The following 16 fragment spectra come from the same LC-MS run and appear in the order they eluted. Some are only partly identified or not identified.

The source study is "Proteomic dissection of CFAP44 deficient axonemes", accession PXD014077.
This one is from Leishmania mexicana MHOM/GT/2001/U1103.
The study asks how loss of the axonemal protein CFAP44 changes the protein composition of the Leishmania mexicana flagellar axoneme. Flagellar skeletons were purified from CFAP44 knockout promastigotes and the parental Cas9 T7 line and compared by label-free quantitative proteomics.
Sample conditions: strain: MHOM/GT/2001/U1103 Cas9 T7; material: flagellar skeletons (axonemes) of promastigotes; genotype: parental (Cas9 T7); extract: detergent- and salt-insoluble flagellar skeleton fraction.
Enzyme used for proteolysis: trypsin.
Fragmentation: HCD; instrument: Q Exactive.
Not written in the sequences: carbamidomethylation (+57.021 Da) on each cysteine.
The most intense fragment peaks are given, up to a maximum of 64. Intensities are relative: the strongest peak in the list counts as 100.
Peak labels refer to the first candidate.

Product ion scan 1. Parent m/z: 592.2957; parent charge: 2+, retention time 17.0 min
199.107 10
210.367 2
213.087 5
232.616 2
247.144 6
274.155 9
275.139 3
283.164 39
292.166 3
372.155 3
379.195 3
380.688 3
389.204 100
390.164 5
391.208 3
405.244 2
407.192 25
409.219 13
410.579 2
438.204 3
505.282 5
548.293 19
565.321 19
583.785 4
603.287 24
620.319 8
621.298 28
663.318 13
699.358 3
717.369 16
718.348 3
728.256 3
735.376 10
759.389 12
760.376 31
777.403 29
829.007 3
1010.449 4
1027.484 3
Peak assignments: 565.321 y4 | 283.164 y4 2+ | 777.403 y6 | 389.204 y6 2+ | 292.166 b2 | 407.192 b3 | 548.293 y4-NH3 | 663.318 y5-NH3 | 759.389 y6-H2O | 760.376 y6-NH3 | 380.688 y6-NH3 2+ | 438.204 y7-NH3 2+ | 274.155 b2-H2O | 275.139 b2-NH3 | 390.164 b3-NH3 | 379.195 a3 | 583.785 prec-NH3 2+ | 213.087 int. DP | 391.208 int. AYR | 603.287 int. PDAYR
Call: KYDPDAYRR (90%)
Monoisotopic mass: 1182.5782 Da
Bond coverage: 3 of 8

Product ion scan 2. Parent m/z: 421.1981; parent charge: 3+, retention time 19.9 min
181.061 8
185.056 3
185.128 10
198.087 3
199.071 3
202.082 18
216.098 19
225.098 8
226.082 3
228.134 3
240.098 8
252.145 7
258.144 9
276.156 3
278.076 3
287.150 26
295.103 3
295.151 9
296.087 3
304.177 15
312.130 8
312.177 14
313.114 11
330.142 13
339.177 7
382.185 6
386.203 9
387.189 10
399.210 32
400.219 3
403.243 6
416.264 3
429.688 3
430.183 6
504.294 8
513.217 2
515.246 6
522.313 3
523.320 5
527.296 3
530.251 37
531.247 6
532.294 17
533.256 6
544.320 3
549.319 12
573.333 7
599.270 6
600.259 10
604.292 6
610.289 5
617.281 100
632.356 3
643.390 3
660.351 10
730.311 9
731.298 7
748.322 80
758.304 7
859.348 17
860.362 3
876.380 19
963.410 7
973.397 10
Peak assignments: 312.177 y2 | 399.210 y3 | 530.251 y4 | 617.281 y5 | 748.322 y6 | 876.380 y7 | 963.410 y8 | 185.128 b2 | 386.203 b4 | 295.151 y2-NH3 | 382.185 y3-NH3 | 599.270 y5-H2O | 600.259 y5-NH3 | 730.311 y6-H2O | 731.298 y6-NH3 | 859.348 y7-NH3 | 429.688 y7-H2O 2+ | 430.183 y7-NH3 2+ | 198.087 int. SQ-H2O | 202.082 int. NS | 216.098 int. SQ | 225.098 int. SH | 228.134 int. IN | 312.130 int. NSQ-H2O | 330.142 int. NSQ
Call: AINSQMSMSHR (99%)
Monoisotopic mass: 1260.5703 Da
Bond coverage: 8 of 10

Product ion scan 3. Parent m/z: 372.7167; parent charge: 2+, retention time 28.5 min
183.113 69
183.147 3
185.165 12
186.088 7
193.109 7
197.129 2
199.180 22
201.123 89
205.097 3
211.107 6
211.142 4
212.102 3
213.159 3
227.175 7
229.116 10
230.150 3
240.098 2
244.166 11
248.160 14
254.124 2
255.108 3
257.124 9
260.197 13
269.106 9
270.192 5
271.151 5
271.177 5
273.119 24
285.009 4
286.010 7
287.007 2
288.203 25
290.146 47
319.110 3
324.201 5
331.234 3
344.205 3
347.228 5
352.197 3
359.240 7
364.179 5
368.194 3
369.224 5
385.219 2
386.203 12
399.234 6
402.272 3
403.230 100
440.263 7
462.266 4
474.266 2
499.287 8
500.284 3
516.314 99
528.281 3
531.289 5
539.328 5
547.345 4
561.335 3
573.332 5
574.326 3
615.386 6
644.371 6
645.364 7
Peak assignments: 260.197 y2 | 331.234 y3 | 402.272 y4 | 516.314 y5 | 229.116 b2 | 499.287 y5-NH3 | 211.107 b2-H2O | 201.123 a2 | 257.124 int. NAA
Call: DLNAALK (30%)

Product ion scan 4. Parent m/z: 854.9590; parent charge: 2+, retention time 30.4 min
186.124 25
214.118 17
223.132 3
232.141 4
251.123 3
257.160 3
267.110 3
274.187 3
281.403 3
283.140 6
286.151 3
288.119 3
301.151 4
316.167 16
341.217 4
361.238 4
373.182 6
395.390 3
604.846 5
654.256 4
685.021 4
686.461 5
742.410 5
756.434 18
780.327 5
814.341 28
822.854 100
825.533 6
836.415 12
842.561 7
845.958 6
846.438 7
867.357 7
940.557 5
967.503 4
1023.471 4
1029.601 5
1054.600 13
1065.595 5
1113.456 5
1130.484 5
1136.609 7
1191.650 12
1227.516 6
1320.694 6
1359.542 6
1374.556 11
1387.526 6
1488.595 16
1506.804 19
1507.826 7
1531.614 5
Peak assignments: 274.187 y2 | 686.461 y6 | 842.561 y7 | 604.846 y10 2+ | 214.118 b2 | 301.151 b3 | 867.357 b8 | 257.160 y2-NH3 | 825.533 y7-NH3 | 940.557 y8-NH3 | 1054.600 y9-NH3 | 1191.650 y10-NH3 | 1320.694 y11-NH3 | 283.140 b3-H2O | 186.124 a2 | 845.958 prec-H2O 2+ | 846.438 prec-NH3 2+ | 288.119 int. SAE
Call: NVSAEHNDRISVIVR (90%)
Monoisotopic mass: 1707.9016 Da
Bond coverage: 6 of 14

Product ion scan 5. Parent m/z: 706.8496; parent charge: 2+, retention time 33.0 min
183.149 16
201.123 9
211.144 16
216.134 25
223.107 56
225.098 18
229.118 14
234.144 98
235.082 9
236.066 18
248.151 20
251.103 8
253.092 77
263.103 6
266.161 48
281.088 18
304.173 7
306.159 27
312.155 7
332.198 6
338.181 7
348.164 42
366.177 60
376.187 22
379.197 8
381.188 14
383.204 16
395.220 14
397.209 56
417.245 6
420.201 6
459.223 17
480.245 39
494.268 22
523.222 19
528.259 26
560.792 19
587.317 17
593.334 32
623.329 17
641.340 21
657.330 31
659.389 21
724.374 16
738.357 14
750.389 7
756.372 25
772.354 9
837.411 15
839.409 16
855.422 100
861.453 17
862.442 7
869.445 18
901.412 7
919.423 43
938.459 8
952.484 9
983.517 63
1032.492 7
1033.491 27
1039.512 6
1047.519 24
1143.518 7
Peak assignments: 234.144 y2 | 397.209 y3 | 657.330 y5 | 772.354 y6 | 919.423 y7 | 1047.519 y8 | 229.118 b2 | 366.177 b3 | 494.268 b4 | 641.340 b5 | 756.372 b6 | 869.445 b7 | 216.134 y2-H2O | 379.197 y3-H2O | 480.245 y4-CH4SO | 855.422 y7-CH4SO | 901.412 y7-H2O | 983.517 y8-CH4SO | 348.164 b3-H2O | 623.329 b5-H2O | 738.357 b6-H2O | 952.484 b8-CH4SO | 201.123 a2 | 338.181 a3 | 376.187 int. FDL | 381.188 int. DHK | 523.222 int. FDLM[Oxidation] | 528.259 int. DHKF
Call: IDHKFDLM[Oxidation]YSK (99%)
Monoisotopic mass: 1411.6806 Da
Bond coverage: 8 of 10

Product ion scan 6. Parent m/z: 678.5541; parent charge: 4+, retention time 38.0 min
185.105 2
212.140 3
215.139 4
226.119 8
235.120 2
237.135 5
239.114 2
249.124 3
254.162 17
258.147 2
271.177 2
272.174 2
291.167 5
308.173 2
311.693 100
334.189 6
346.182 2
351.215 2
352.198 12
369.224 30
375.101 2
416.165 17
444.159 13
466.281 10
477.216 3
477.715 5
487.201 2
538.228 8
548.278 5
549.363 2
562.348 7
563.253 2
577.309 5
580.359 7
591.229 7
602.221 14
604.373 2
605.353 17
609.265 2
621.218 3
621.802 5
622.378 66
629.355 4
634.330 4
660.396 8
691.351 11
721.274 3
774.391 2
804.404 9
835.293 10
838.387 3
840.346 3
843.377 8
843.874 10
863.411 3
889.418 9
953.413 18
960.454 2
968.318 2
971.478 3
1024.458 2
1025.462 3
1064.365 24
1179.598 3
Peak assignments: none made
Call: no reliable match

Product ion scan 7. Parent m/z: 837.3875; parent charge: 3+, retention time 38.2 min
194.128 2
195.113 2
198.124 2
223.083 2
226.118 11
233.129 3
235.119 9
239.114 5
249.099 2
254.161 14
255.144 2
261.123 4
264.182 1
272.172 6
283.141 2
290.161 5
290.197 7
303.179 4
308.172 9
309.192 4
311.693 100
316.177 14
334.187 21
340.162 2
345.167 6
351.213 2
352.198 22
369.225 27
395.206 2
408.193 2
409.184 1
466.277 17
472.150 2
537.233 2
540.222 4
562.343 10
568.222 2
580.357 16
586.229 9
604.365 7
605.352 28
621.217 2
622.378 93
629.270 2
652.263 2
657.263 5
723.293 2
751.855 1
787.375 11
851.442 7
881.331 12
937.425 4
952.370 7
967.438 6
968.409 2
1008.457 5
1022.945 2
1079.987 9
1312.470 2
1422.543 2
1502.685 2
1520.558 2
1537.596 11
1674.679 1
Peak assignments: 272.172 y2 | 369.225 y3 | 622.378 y5 | 311.693 y5 2+ | 851.442 y7 | 751.855 y12 2+ | 787.375 y13 2+ | 967.438 y17 2+ | 1079.987 y19 2+ | 352.198 b3 | 937.425 b9 | 1008.457 b10 | 254.161 y2-H2O | 255.144 y2-NH3 | 351.213 y3-H2O | 605.352 y5-NH3 | 303.179 y5-NH3 2+ | 1022.945 y18-NH3 2+ | 334.187 b3-H2O | 195.113 int. PP | 198.124 int. PQ-CO | 226.118 int. PQ | 233.129 int. PY-CO | 235.119 int. HP | 239.114 int. TH | 261.123 int. PY | 283.141 int. PQG | 340.162 int. PQGG | 408.193 int. PYF | 537.233 int. PYFE | 586.229 int. PQGGMD | 652.263 int. PYFED
Call: ITHPQGGMDAPYFEDNDPRPPR (90%)
Monoisotopic mass: 2509.1445 Da
Bond coverage: 8 of 21

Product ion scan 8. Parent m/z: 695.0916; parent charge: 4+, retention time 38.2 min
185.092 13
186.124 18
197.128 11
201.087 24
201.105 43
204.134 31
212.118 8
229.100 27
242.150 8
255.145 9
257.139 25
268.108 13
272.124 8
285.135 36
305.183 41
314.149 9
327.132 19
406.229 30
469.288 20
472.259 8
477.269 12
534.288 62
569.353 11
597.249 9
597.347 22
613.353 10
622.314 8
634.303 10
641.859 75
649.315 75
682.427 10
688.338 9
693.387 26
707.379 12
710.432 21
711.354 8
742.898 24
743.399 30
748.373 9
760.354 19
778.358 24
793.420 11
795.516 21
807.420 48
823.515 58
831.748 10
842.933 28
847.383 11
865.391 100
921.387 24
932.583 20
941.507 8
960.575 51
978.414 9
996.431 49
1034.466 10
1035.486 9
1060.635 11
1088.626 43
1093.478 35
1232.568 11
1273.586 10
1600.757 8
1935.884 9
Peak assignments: none made
Call: no reliable match

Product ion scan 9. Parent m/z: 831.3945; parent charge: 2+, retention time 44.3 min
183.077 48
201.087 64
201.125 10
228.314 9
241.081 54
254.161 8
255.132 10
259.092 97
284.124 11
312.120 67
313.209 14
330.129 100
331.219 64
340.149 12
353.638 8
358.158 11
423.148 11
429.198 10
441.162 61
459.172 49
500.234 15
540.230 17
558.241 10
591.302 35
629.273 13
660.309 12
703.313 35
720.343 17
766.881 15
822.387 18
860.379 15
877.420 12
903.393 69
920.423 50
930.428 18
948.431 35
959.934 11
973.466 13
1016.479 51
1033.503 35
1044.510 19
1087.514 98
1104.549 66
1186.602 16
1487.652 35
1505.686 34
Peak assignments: 331.219 y2 | 591.302 y4 | 720.343 y5 | 920.423 y7 | 1033.503 y8 | 1104.549 y9 | 766.881 y13 2+ | 201.087 b2 | 330.129 b3 | 459.172 b4 | 558.241 b5 | 629.273 b6 | 1487.652 b13 | 313.209 y2-H2O | 703.313 y5-NH3 | 903.393 y7-NH3 | 1016.479 y8-NH3 | 1087.514 y9-NH3 | 1186.602 y10-NH3 | 183.077 b2-H2O | 312.120 b3-H2O | 441.162 b4-H2O | 540.230 b5-H2O | 822.387 prec-H2O 2+ | 241.081 int. EE-H2O | 259.092 int. EE | 340.149 int. EEV-H2O | 358.158 int. EEV | 429.198 int. AEEV
Call: EAEEVALAEEMERR (99%)
Monoisotopic mass: 1660.7726 Da
Bond coverage: 11 of 13

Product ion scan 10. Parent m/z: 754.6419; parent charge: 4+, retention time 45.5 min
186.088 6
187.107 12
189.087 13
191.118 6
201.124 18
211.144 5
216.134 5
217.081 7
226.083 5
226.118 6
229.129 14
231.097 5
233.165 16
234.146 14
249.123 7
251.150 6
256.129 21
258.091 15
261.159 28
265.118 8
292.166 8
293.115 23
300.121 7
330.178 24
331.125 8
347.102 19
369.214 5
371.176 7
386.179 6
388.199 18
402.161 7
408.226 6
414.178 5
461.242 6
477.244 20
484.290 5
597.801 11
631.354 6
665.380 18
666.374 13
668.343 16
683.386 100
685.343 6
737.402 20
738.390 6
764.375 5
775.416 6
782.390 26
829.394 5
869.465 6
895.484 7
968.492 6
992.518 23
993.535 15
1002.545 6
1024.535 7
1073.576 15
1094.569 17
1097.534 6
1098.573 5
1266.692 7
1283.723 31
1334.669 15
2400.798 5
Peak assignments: 775.416 y6 | 1002.545 y8 | 1073.576 y9 | 1283.723 y11 | 201.124 b2 | 1266.692 y11-NH3
Call: TVYEYKPCIYESAKPIANIKEEELK (60%)

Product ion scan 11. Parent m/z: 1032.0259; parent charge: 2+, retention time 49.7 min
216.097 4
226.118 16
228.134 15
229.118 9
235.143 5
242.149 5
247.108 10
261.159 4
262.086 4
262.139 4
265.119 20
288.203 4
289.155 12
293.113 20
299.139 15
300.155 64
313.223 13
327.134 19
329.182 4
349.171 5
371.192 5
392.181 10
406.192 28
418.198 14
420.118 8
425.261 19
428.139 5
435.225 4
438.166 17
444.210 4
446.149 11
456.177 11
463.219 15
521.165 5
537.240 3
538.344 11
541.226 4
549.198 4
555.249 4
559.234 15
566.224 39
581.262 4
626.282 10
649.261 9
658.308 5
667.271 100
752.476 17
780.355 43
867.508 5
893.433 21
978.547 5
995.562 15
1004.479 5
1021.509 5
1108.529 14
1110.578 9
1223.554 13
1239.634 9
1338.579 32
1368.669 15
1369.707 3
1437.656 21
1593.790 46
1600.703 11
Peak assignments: 288.203 y2 | 425.261 y3 | 538.344 y4 | 752.476 y6 | 867.508 y7 | 995.562 y8 | 1110.578 y9 | 1239.634 y10 | 1368.669 y11 | 1593.790 y13 | 228.134 b3 | 978.547 y8-NH3
Call: VAGLEPQEEDQDTILHIR (99%)
Monoisotopic mass: 2062.0331 Da
Bond coverage: 11 of 17
Probable second peptide in the scan: AVEYYVDDSQLITCGSDK (2+, m/z 1031.97): 262.139 y2 | 300.155 b3 | 349.171 y3 | 406.192 y4 | 463.219 b4 | 566.224 y5 | 626.282 b5 | 667.271 y6 | 780.355 y7 | 893.433 y8 | 1108.529 y10 | 1223.554 y11 | 1338.579 y12 | 1437.656 y13

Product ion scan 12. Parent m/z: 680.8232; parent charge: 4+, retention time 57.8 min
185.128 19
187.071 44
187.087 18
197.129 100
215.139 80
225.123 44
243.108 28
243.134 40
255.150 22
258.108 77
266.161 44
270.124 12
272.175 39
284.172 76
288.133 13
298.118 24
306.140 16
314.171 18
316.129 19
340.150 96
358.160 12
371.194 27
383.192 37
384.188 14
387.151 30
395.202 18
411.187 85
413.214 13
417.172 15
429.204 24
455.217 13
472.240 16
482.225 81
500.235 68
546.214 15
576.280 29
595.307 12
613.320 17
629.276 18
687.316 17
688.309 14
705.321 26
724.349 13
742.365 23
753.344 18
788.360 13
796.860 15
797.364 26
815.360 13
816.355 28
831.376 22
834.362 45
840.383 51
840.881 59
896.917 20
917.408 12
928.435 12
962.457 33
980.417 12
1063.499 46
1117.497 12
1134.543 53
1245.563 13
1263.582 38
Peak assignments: 284.172 y2 | 413.214 y3 | 576.280 y4 | 705.321 y5 | 834.362 y6 | 962.457 y7 | 1063.499 y8 | 1134.543 y9 | 1263.582 y10 | 753.344 y12 2+ | 796.860 y13 2+ | 840.383 y14 2+ | 896.917 y15 2+ | 243.134 b2 | 358.160 b3 | 429.204 b4 | 500.235 b5 | 613.320 b6 | 742.365 b7 | 928.435 b8 | 266.161 y2-H2O | 395.202 y3-H2O | 687.316 y5-H2O | 816.355 y6-H2O | 1245.563 y10-H2O | 788.360 y13-NH3 2+ | 831.376 y14-H2O 2+ | 225.123 b2-H2O | 340.150 b3-H2O | 411.187 b4-H2O | 482.225 b5-H2O | 595.307 b6-H2O | 724.349 b7-H2O | 215.139 a2 | 472.240 a5 | 185.128 int. AL | 187.071 int. DA | 243.108 int. NQ | 258.108 int. QE | 288.133 int. EW-CO | 298.118 int. EW-H2O | 314.171 int. ALE | 316.129 int. EW | 371.194 int. IDAA | 417.172 int. SSNQ | 797.364 y13 2+ isotope | 840.881 y14 2+ isotope
Call: EIDAALEWLSSNQEATKEEYEHK (99%)
Monoisotopic mass: 2719.2613 Da
Bond coverage: 19 of 22

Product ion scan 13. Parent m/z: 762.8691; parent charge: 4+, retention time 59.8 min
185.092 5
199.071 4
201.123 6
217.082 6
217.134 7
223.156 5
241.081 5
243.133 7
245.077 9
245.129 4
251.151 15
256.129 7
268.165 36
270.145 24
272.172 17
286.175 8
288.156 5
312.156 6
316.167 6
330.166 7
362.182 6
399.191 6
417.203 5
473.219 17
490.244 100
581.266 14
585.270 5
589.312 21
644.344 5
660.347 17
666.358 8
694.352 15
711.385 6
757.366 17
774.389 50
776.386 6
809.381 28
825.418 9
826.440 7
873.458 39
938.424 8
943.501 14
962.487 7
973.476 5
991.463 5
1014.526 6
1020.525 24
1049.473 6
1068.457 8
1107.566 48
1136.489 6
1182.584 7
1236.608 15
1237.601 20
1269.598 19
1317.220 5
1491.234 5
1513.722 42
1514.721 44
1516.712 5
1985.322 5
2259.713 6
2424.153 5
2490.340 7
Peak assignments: none made
Call: no confident match

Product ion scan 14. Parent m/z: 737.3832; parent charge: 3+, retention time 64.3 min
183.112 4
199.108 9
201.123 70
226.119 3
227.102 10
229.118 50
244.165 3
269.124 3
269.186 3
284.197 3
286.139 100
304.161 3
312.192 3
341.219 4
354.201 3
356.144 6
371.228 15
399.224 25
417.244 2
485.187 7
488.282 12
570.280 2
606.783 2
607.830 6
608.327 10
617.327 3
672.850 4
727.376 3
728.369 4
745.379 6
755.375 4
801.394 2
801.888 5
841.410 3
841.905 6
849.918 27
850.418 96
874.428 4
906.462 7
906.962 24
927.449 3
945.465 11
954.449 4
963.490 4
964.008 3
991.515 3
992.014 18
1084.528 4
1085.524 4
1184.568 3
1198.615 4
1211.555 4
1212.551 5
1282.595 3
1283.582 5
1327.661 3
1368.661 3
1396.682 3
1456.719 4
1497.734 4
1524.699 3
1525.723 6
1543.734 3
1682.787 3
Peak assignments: 304.161 y2 | 417.244 y3 | 488.282 y4 | 617.327 y5 | 745.379 y6 | 874.428 y7 | 945.465 y8 | 607.830 y10 2+ | 801.394 y13 2+ | 849.918 y14 2+ | 906.462 y15 2+ | 991.515 y17 2+ | 229.118 b2 | 286.139 b3 | 399.224 b4 | 727.376 y6-H2O | 927.449 y8-H2O | 1084.528 y9-NH3 | 841.410 y14-NH3 2+ | 201.123 a2 | 371.228 a4 | 199.108 int. PE-CO | 227.102 int. PE | 284.197 int. LGL | 356.144 int. PEE | 485.187 int. PEEE | 1085.524 y9-NH3 isotope
Call: DLGLIPEEELRAEQEAIER (99%)
Monoisotopic mass: 2209.1226 Da
Bond coverage: 13 of 18

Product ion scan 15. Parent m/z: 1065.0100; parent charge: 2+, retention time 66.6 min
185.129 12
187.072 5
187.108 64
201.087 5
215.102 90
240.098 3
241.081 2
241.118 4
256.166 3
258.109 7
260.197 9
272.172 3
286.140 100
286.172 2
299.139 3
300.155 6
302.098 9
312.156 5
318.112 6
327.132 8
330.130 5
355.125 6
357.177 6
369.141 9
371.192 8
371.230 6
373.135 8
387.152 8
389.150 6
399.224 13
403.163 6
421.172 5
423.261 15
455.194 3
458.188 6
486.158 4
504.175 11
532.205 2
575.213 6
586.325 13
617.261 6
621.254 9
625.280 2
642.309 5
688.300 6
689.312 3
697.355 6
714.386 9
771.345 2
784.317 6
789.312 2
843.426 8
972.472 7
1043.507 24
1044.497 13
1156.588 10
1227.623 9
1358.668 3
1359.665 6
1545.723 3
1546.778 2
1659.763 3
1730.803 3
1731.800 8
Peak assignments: 260.197 y2 | 423.261 y3 | 586.325 y4 | 714.386 y5 | 843.426 y6 | 972.472 y7 | 1043.507 y8 | 1156.588 y9 | 1227.623 y10 | 1358.668 y11 | 1659.763 y14 | 1730.803 y15 | 215.102 b2 | 286.140 b3 | 399.224 b4 | 642.309 b7 | 771.345 b8 | 697.355 y5-NH3 | 187.108 a2 | 371.230 a4 | 185.129 int. AI | 187.072 int. AD | 201.087 int. AE | 240.098 int. EQ-H2O | 256.166 int. AIA | 258.109 int. EQ | 299.139 int. YY-CO | 300.155 int. IAD | 302.098 int. DGE | 318.112 int. GEM | 327.132 int. YY | 330.130 int. AEE | 357.177 int. IADG | 369.141 int. EEQ-H2O | 371.192 int. AIAD | 373.135 int. ADGE | 387.152 int. EEQ | 389.150 int. GEMA | 403.163 int. EQY-H2O | 421.172 int. EQY | 455.194 int. QYY | 458.188 int. AEEQ
Call: DVAIADGEMAIAEEQYYIK (99%)
Monoisotopic mass: 2128.0034 Da
Bond coverage: 15 of 18

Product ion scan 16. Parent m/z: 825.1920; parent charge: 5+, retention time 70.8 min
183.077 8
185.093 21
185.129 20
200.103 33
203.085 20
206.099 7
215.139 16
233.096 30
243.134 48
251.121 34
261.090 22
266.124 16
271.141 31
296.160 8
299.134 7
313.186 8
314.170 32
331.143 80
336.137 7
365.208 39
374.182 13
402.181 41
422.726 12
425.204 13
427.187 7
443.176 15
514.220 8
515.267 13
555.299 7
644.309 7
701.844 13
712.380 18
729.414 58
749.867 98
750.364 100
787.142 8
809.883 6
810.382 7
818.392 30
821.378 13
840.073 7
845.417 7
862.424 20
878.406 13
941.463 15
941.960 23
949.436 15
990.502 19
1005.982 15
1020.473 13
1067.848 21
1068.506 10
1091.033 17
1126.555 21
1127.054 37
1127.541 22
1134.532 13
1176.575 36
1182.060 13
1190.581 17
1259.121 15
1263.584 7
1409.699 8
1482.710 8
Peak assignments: 729.414 y6 | 365.208 y6 2+ | 422.726 y7 2+ | 749.867 y13 2+ | 818.392 y14 2+ | 941.463 y16 2+ | 1005.982 y17 2+ | 1091.033 y19 2+ | 1126.555 y20 2+ | 1190.581 y21 2+ | 1259.121 y22 2+ | 203.085 b2 | 331.143 b3 | 402.181 b4 | 515.267 b5 | 644.309 b6 | 712.380 y6-NH3 | 809.883 y14-NH3 2+ | 1182.060 y21-NH3 2+ | 271.141 int. AQA | 296.160 int. ALE-H2O | 313.186 int. QAL | 314.170 int. ALE | 336.137 int. MFG | 443.176 int. PTED | 750.364 y13 2+ isotope | 810.382 y14-NH3 2+ isotope | 941.960 y16 2+ isotope | 1127.054 y20 2+ isotope
Call: MAQALEMFGPTEDALHQAGIEFVHPAEEVEDGNLNRR (90%)
Monoisotopic mass: 4120.9371 Da
Bond coverage: 15 of 36